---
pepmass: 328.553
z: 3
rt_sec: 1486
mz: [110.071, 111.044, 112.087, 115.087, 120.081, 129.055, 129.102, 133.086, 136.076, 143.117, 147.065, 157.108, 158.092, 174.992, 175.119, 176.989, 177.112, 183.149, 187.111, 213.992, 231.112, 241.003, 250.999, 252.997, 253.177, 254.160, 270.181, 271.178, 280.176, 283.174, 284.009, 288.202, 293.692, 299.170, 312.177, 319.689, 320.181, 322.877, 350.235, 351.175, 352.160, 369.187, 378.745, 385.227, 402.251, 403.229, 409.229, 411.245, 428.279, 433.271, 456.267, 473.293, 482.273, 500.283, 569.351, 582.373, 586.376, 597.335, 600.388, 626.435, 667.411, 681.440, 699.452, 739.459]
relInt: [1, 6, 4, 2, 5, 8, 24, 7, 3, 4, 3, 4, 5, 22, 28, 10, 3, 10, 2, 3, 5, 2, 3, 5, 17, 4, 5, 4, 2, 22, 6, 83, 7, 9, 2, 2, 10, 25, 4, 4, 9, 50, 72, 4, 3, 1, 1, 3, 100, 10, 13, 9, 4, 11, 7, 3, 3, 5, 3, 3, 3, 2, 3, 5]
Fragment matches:
* 112.087 = immonium R-NH3
* 157.108 = y1-H2O
* 158.092 = y1-NH3
* 175.119 = y1
* 270.181 = int VGL
* 293.692 = y5²⁺
* 322.877 = parent-NH3³⁺
* 350.235 = y6²⁺
* 378.745 = y7²⁺
* 385.227 = y3-NH3
* 428.279 = y8²⁺
* 456.267 = y4-NH3
* 473.293 = y4
* 569.351 = y5-NH3
* 586.376 = y5
* 739.459 = y7-NH3
Peptide call: KVGLIAARR
How sure: 0.99
PTMs: none | Share of listed intensity explained: 42% | From protein: Large ribosomal subunit protein uL2 (RPL8, P62917) | Residues: 234-242 | Precursor neutral mass: 982.637 Da | Order taken from the database: A6-R8

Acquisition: The analysed material came from Homo sapiens. Protease used: trypsin. Fragmented by HCD.